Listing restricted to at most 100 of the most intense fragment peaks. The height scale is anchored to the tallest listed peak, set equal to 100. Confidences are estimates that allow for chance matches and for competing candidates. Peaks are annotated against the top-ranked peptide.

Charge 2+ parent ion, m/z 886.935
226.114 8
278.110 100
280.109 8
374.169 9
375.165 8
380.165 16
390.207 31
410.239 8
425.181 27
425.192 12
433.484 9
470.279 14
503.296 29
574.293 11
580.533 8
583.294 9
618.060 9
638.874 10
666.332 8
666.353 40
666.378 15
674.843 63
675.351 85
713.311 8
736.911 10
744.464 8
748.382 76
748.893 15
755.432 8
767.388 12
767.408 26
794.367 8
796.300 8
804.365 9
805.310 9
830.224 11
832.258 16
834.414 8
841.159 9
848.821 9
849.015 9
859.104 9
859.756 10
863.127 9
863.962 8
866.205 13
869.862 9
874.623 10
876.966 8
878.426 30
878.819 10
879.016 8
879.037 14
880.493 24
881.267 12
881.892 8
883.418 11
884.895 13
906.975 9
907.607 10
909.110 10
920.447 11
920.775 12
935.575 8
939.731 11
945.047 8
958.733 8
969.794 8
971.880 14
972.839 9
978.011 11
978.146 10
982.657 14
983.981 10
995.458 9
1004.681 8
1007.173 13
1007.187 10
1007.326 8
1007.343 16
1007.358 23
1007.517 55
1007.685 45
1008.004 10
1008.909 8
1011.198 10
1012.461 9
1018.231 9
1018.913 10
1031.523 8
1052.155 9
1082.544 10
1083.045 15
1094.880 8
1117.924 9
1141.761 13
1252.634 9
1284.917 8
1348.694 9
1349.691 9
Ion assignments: 390.207 (y3 +RNT); 503.296 (y4 +I); 666.353 (y5 +Y); 767.408 (y6 +T); 880.493 (y7 +L); 1348.694 (y12); 674.843 (y12^2+); 748.382 (y13^2+ +F); 278.110 (b2 +YN); 425.181 (b3 +F); 666.332 (y12-NH3^2+); 805.310 (b7-NH3); 878.426 (prec-NH3^2+); 374.169 (int. FPE); 675.351 (y12^2+ isotope); 1349.691 (y12 isotope)
Ranking:
- YNFPEGNALTYIRNT [99%]
Mods: none; Formula: C80H117N21O25; Calculated monoisotopic mass: 1771.8529 Da; Matched intensity: 38%; Stretches of unproven order: Y1-N2, P4-A8, R13-T15

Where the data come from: Species of origin: Mus musculus. The sample: material: cerebellum; extract: endogenous peptide extract. Digestion enzyme: none used. Analysis was carried out on timsTOF HT.